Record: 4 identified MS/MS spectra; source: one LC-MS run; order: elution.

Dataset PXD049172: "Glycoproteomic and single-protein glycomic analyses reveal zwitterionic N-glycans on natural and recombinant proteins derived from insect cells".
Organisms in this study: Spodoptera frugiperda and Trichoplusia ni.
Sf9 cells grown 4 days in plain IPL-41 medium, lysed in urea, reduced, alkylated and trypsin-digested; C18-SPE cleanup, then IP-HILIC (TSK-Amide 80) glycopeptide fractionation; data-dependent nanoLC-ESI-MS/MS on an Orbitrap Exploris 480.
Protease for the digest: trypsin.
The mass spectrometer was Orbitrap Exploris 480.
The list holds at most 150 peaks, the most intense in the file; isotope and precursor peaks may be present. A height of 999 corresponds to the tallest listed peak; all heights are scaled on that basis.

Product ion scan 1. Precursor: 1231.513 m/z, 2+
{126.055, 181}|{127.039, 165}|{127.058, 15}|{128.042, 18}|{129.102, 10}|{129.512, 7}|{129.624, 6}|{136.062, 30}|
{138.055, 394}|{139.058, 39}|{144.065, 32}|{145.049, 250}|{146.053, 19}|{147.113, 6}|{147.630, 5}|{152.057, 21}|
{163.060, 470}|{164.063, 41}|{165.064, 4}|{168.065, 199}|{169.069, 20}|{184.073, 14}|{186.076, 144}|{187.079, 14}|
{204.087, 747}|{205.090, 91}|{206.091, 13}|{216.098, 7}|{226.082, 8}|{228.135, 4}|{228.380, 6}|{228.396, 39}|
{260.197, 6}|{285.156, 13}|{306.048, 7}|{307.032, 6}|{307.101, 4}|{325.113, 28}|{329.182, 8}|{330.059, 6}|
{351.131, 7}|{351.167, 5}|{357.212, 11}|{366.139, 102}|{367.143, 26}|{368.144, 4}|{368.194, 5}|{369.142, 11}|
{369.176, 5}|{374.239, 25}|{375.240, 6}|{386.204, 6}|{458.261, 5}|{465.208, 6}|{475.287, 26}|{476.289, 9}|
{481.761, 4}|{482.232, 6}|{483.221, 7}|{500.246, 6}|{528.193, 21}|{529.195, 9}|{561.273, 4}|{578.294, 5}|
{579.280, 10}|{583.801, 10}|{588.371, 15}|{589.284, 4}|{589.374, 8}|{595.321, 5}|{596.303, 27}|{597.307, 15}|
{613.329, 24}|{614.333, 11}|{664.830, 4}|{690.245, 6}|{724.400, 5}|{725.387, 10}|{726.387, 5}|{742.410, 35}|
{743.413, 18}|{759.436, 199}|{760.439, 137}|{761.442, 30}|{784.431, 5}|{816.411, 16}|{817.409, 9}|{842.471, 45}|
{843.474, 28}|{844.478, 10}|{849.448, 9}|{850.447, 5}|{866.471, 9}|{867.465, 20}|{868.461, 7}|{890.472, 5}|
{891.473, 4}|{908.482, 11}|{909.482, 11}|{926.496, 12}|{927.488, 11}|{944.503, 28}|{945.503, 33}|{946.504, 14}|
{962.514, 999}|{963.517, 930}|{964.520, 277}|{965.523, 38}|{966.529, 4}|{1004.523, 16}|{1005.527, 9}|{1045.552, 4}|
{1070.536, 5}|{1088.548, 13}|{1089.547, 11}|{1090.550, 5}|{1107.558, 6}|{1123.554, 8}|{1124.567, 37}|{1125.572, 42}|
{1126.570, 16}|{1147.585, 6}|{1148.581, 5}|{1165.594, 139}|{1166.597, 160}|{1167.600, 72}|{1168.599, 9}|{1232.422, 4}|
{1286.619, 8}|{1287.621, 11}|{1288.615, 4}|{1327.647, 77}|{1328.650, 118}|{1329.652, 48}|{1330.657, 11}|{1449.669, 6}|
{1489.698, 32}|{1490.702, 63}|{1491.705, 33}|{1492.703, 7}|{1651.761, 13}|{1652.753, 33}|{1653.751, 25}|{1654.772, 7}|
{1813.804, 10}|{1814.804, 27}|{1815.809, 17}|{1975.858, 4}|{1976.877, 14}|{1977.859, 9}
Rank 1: GN[Glycan:HexNAc2Hex8]LTNLK
Estimated probability: 0.90
Other possibilities: nothing close
Chemical formula: C96H164N12O61
What each peak is:
| m/z | ion |
|---|---|
| 374.239 | y3 |
| 475.287 | y4 |
| 588.371 | y5 |
| 285.156 | b3 |
| 613.329 | b6 |
| 129.102 | y1-H2O |
| 357.212 | y3-NH3 |
| 596.303 | b6-NH3 |
| 138.055 | HexNAc fragment |
| 144.065 | HexNAc fragment |
| 168.065 | HexNAc-2H2O |
| 186.076 | HexNAc-H2O |
| 204.087 | HexNAc |
| 366.139 | HexHexNAc |
| 528.193 | Hex2HexNAc |
| 759.436 | Y0 |
| 962.514 | Y1 |
| 1165.594 | Y2 |
| 1327.647 | Y3 |
| 1489.698 | Y4 |
| 1651.761 | Y5 |
| 216.098 | internal TN |
| 228.135 | internal NL |
| 329.182 | internal NLT |
| 139.058 | HexNAc fragment M+1 |
| 169.069 | HexNAc-2H2O M+1 |
| 187.079 | HexNAc-H2O M+1 |
| 205.090 | HexNAc M+1 |
| 206.091 | HexNAc M+2 |
| 367.143 | HexHexNAc M+1 |
| 368.144 | HexHexNAc M+2 |
| 375.240 | y3 M+1 |
| 476.289 | y4 M+1 |
| 529.195 | Hex2HexNAc M+1 |
| 589.374 | y5 M+1 |
| 597.307 | b6-NH3 M+1 |
| 614.333 | b6 M+1 |
| 760.439 | Y0 M+1 |
| 761.442 | Y0 M+2 |
| 963.517 | Y1 M+1 |
| 964.520 | Y1 M+2 |
| 965.523 | Y1 M+3 |
| 1166.597 | Y2 M+1 |
| 1167.600 | Y2 M+2 |
| 1168.599 | Y2 M+3 |
| 1328.650 | Y3 M+1 |
| 1329.652 | Y3 M+2 |
| 1330.657 | Y3 M+3 |

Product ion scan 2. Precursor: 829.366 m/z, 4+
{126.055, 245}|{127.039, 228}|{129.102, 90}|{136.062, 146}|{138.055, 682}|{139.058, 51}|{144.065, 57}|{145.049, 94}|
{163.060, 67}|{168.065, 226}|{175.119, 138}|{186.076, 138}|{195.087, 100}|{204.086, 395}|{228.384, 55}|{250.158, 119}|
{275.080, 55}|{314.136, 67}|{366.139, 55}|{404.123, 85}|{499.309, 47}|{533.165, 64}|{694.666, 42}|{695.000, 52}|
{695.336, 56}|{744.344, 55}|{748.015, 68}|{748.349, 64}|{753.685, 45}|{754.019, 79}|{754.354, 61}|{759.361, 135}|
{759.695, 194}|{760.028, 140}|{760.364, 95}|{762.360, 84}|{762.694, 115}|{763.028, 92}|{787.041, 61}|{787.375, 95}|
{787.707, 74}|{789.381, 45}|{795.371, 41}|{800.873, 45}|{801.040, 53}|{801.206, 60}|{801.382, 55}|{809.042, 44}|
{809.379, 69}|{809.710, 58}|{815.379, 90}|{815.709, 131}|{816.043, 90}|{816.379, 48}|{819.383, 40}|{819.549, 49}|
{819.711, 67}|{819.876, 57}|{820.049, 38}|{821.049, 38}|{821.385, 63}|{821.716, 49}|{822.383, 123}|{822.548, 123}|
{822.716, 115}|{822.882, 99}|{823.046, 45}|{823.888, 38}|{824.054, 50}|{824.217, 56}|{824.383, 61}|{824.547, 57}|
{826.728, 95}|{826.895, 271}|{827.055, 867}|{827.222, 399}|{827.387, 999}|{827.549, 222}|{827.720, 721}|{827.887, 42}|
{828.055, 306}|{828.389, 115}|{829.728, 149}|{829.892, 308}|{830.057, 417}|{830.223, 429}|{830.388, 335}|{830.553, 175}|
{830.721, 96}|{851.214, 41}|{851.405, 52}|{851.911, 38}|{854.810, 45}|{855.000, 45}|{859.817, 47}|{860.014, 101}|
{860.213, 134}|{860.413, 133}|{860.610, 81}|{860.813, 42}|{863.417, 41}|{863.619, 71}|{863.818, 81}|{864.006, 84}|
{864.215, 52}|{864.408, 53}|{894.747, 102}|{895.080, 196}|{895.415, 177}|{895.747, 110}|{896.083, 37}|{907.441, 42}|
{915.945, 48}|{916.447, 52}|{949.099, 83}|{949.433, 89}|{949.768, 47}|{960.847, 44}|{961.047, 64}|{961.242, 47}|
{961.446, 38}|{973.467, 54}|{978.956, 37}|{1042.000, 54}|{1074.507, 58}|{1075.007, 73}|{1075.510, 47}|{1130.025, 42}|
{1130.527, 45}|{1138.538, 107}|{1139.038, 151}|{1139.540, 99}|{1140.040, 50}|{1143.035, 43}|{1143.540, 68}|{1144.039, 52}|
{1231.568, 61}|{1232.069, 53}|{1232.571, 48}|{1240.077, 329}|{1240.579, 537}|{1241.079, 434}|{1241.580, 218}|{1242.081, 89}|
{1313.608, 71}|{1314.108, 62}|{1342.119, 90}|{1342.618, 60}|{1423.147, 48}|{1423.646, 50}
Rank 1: GHHN[Glycan:HexNAc2Hex3Fuc1]QTITC[Carbamidomethyl]QAQNTADRAPR
Estimated probability: 0.90
Other possibilities: nothing close
Chemical formula: C130H212N38O61S
What each peak is:
| m/z | ion |
|---|---|
| 175.119 | y1 |
| 499.309 | y4 |
| 250.158 | y4(2+) |
| 915.945 | y16(2+) |
| 694.666 | y18(3+) |
| 195.087 | b2 |
| 314.136 | b3-H2O |
| 138.055 | HexNAc fragment |
| 144.065 | HexNAc fragment |
| 168.065 | HexNAc-2H2O |
| 186.076 | HexNAc-H2O |
| 204.086 | HexNAc |
| 366.139 | HexHexNAc |
| 759.361 | Y0(3+) |
| 827.055 | Y1(3+) |
| 894.747 | Y2(3+) |
| 1138.538 | Y0(2+) |
| 1240.077 | Y1(2+) |
| 139.058 | HexNAc fragment M+1 |
| 695.000 | y18(3+) M+1 |
| 695.336 | y18(3+) M+2 |
| 759.695 | Y0(3+) M+1 |
| 760.028 | Y0(3+) M+2 |
| 760.364 | Y0(3+) M+3 |
| 827.387 | Y1(3+) M+1 |
| 827.720 | Y1(3+) M+2 |
| 828.055 | Y1(3+) M+3 |
| 895.080 | Y2(3+) M+1 |
| 895.415 | Y2(3+) M+2 |
| 895.747 | Y2(3+) M+3 |
| 916.447 | y16(2+) M+1 |
| 1139.038 | Y0(2+) M+1 |
| 1139.540 | Y0(2+) M+2 |
| 1140.040 | Y0(2+) M+3 |
| 1240.579 | Y1(2+) M+1 |
| 1241.079 | Y1(2+) M+2 |
| 1241.580 | Y1(2+) M+3 |

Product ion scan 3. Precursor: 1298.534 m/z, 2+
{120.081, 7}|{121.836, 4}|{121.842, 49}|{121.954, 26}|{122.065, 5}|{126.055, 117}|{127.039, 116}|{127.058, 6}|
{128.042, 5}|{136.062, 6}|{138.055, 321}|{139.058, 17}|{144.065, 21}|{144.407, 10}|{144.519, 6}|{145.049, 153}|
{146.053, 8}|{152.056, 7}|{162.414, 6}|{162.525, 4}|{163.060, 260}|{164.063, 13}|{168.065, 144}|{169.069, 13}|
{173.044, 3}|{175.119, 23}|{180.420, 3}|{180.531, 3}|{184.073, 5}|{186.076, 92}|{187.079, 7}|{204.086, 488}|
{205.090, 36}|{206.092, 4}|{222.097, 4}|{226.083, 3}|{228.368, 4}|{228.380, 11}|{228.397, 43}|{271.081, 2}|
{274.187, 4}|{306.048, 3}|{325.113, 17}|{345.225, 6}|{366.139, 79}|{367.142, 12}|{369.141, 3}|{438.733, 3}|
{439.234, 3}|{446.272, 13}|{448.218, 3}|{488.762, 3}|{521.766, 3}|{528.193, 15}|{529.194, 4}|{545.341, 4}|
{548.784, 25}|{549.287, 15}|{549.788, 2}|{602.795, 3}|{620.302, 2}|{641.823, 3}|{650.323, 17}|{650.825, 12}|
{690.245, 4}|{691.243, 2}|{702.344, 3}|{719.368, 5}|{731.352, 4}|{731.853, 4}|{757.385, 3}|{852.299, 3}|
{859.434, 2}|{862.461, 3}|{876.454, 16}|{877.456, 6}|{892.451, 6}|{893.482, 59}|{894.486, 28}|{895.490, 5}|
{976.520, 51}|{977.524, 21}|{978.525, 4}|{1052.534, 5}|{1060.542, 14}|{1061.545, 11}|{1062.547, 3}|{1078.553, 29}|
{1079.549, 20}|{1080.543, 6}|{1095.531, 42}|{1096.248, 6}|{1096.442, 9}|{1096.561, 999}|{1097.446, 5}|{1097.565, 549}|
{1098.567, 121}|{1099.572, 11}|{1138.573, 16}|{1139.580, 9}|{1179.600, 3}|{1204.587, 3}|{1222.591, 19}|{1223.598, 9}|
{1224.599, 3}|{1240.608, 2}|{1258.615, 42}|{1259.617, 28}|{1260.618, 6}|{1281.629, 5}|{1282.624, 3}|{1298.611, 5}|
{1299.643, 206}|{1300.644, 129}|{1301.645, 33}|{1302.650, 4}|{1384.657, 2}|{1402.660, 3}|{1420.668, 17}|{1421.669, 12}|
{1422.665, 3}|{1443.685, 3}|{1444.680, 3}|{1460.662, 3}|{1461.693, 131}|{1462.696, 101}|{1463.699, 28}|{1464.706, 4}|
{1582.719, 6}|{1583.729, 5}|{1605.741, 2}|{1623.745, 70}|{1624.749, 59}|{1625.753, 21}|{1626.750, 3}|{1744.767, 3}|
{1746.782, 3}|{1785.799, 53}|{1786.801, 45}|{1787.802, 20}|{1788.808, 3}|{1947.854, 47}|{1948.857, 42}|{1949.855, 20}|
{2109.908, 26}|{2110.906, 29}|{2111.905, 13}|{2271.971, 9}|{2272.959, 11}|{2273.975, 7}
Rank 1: FSN[Glycan:HexNAc2Hex8]VTAVR
Estimated probability: 0.90
Other possibilities: nothing close
Chemical formula: C103H170N14O62
Source protein: SFRICE_032273 (SFRICE_032273, A0A2H1WZ35)
Protein positions: 159-166
Taxon: Spodoptera frugiperda
What each peak is:
| m/z | ion |
|---|---|
| 175.119 | y1 |
| 446.272 | y4 |
| 138.055 | HexNAc fragment |
| 144.065 | HexNAc fragment |
| 168.065 | HexNAc-2H2O |
| 186.076 | HexNAc-H2O |
| 204.086 | HexNAc |
| 366.139 | HexHexNAc |
| 528.193 | Hex2HexNAc |
| 548.784 | Y1(2+) |
| 650.323 | Y2(2+) |
| 893.482 | Y0 |
| 1096.561 | Y1 |
| 1461.693 | Y3 |
| 1623.745 | Y4 |
| 1785.799 | Y5 |
| 139.058 | HexNAc fragment M+1 |
| 169.069 | HexNAc-2H2O M+1 |
| 187.079 | HexNAc-H2O M+1 |
| 205.090 | HexNAc M+1 |
| 206.092 | HexNAc M+2 |
| 367.142 | HexHexNAc M+1 |
| 529.194 | Hex2HexNAc M+1 |
| 549.287 | Y1(2+) M+1 |
| 549.788 | Y1(2+) M+2 |
| 650.825 | Y2(2+) M+1 |
| 894.486 | Y0 M+1 |
| 895.490 | Y0 M+2 |
| 1097.565 | Y1 M+1 |
| 1098.567 | Y1 M+2 |
| 1099.572 | Y1 M+3 |
| 1462.696 | Y3 M+1 |
| 1463.699 | Y3 M+2 |
| 1464.706 | Y3 M+3 |
| 1624.749 | Y4 M+1 |
| 1625.753 | Y4 M+2 |
| 1626.750 | Y4 M+3 |
| 1786.801 | Y5 M+1 |
| 1787.802 | Y5 M+2 |
| 1788.808 | Y5 M+3 |

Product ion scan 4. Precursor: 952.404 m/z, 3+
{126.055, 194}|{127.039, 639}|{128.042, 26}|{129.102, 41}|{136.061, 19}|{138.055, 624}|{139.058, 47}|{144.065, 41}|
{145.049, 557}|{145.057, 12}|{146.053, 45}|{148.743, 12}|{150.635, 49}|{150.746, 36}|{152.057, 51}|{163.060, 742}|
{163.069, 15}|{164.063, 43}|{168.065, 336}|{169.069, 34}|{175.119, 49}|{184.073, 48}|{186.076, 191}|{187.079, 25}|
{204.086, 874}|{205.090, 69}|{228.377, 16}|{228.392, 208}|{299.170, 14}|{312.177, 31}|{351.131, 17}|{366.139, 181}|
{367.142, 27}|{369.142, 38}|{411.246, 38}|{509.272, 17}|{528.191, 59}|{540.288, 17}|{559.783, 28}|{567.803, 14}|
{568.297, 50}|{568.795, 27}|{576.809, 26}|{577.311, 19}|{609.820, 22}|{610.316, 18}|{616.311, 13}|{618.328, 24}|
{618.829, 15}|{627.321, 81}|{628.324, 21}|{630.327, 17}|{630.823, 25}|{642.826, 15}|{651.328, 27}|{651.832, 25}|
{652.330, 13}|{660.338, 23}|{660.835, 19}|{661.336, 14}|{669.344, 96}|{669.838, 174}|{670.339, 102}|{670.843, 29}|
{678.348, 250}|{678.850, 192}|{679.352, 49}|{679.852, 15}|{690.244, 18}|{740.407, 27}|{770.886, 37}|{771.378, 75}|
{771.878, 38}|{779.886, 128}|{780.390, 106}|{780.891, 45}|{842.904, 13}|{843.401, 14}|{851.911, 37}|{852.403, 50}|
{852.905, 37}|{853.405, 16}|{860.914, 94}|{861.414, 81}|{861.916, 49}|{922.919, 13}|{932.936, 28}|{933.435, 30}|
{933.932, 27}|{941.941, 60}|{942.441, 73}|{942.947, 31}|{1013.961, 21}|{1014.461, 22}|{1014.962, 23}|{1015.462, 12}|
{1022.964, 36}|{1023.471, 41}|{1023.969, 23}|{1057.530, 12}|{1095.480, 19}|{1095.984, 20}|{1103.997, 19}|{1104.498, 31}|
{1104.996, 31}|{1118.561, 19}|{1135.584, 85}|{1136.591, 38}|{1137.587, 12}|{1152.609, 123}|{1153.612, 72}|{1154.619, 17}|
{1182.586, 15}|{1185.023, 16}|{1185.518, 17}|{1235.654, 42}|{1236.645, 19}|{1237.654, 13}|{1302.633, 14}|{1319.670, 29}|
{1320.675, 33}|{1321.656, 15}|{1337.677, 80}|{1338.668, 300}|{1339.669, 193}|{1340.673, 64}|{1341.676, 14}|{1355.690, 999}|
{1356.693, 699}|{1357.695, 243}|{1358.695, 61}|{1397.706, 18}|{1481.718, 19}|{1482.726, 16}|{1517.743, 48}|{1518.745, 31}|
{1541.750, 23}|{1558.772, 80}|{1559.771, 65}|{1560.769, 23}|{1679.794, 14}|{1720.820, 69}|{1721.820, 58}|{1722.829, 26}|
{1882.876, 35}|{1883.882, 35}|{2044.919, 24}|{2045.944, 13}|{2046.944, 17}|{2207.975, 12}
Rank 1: QGINISEVHR carrying about 1703 Da of N-glycan of unsettled composition
Estimated probability: 0.90
Other possibilities: nothing close
What each peak is:
| m/z | ion |
|---|---|
| 175.119 | y1 |
| 312.177 | y2 |
| 411.246 | y3 |
| 540.288 | y4 |
| 627.321 | y5 |
| 740.407 | y6 |
| 299.170 | b3 |
| 509.272 | b5-NH3 |
| 138.055 | HexNAc fragment |
| 144.065 | HexNAc fragment |
| 168.065 | HexNAc-2H2O |
| 186.076 | HexNAc-H2O |
| 204.086 | HexNAc |
| 366.139 | HexHexNAc |
| 528.191 | Hex2HexNAc |
| 576.809 | Y0(2+) |
| 678.348 | Y1(2+) |
| 779.886 | Y2(2+) |
| 860.914 | Y3(2+) |
| 941.941 | Y4(2+) |
| 1022.964 | Y5(2+) |
| 1152.609 | Y0 |
| 1355.690 | Y1 |
| 1558.772 | Y2 |
| 1720.820 | Y3 |
| 1882.876 | Y4 |
| 2044.919 | Y5 |
| 139.058 | HexNAc fragment M+1 |
| 169.069 | HexNAc-2H2O M+1 |
| 187.079 | HexNAc-H2O M+1 |
| 205.090 | HexNAc M+1 |
| 367.142 | HexHexNAc M+1 |
| 577.311 | Y0(2+) M+1 |
| 628.324 | y5 M+1 |
| 678.850 | Y1(2+) M+1 |
| 679.352 | Y1(2+) M+2 |
| 679.852 | Y1(2+) M+3 |
| 780.390 | Y2(2+) M+1 |
| 780.891 | Y2(2+) M+2 |
| 861.414 | Y3(2+) M+1 |
| 861.916 | Y3(2+) M+2 |
| 942.441 | Y4(2+) M+1 |
| 942.947 | Y4(2+) M+2 |
| 1023.471 | Y5(2+) M+1 |
| 1023.969 | Y5(2+) M+2 |
| 1153.612 | Y0 M+1 |
| 1154.619 | Y0 M+2 |
| 1356.693 | Y1 M+1 |
| 1357.695 | Y1 M+2 |
| 1358.695 | Y1 M+3 |
| 1559.771 | Y2 M+1 |
| 1560.769 | Y2 M+2 |
| 1721.820 | Y3 M+1 |
| 1722.829 | Y3 M+2 |
| 1883.882 | Y4 M+1 |